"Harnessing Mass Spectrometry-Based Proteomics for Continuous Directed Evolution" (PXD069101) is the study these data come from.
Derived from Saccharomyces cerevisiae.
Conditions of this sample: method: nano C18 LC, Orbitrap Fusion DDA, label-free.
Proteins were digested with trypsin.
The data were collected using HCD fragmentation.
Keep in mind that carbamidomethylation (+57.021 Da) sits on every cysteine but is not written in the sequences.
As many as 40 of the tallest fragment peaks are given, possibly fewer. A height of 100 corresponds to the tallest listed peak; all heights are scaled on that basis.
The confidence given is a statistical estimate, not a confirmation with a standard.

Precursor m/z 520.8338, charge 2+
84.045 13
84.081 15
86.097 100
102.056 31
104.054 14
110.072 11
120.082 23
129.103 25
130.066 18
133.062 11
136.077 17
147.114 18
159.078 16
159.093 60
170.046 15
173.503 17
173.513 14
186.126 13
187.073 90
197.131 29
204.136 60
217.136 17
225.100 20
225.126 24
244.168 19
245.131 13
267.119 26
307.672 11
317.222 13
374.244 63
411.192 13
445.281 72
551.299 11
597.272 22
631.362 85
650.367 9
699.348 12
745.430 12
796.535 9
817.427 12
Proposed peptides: unknown
Observed mass: 1039.653 Da